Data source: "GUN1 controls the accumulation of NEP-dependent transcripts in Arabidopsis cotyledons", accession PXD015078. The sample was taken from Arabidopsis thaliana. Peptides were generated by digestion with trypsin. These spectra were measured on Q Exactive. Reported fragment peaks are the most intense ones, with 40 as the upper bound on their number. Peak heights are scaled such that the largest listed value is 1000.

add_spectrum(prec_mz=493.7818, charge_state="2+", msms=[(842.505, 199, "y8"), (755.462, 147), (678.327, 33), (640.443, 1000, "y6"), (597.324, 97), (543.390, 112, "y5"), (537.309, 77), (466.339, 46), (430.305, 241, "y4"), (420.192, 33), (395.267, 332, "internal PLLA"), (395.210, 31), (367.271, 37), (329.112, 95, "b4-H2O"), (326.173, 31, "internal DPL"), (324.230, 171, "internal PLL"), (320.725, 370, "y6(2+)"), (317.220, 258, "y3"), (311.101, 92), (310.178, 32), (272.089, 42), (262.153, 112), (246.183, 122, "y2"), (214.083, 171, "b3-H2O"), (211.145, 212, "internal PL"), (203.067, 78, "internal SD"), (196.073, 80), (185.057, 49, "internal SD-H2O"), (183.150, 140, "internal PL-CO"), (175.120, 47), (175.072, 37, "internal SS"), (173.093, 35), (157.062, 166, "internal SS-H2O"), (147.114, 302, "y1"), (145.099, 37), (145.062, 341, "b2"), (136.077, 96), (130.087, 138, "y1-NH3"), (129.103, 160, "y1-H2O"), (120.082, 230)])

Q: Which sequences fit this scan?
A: GSSDPLLAVK
P(correct): 99%

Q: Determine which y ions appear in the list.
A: y1, y2, y3, y4, y5, y6 and y8.

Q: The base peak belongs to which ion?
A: m/z 640.443 is assigned as y6, that is, the last 6 residues (PLLAVK), charge 1+.

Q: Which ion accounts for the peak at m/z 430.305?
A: That's y4 at m/z 430.305, in other words the last 4 residues (LAVK), charge 1+.

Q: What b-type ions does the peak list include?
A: b2.